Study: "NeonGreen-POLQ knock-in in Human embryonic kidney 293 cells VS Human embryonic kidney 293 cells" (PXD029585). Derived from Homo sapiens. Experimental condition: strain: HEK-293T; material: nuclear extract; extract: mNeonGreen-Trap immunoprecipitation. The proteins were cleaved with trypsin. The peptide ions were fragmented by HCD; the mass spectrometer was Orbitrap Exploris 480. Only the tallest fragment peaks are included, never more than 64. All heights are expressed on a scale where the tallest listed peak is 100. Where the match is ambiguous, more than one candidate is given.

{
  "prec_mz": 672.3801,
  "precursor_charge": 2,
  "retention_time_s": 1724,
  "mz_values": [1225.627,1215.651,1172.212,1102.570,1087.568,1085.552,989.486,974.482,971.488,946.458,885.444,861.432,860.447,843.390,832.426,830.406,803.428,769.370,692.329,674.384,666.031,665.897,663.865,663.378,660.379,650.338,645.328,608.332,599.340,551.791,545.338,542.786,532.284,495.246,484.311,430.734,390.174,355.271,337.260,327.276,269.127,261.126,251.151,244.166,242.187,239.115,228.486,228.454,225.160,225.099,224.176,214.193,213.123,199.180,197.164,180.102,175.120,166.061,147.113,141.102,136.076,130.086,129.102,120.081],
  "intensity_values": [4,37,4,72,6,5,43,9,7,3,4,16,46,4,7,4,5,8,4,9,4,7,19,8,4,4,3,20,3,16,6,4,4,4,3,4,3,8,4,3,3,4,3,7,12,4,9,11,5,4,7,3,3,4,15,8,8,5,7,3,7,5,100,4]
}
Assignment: KLLEGEEERLK [99%]
Modified residues: none; Monoisotopic mass: 1342.7456 Da; Precursor error: +0.0 ppm; Explained intensity: 69%; Order not fixed by the main ion series: E8-R9
Labelled peaks:
  129.102 y1-H2O
  130.086 y1-NH3
  147.113 y1
  214.193 a2
  224.176 b2-H2O
  225.160 b2-NH3
  242.187 b2
  327.276 a3
  337.260 b3-H2O
  355.271 b3
  430.734 y7++
  484.311 b4
  495.246 y8++
  542.786 b9++
  545.338 y4
  551.791 y9++
  608.332 y10++
  663.378 precursor-H2O++
  663.865 precursor-NH3++
  674.384 y5
  803.428 y6
  860.447 y7
  971.488 y8-H2O
  989.486 y8
  1085.552 y9-NH3
  1102.570 y9
  1215.651 y10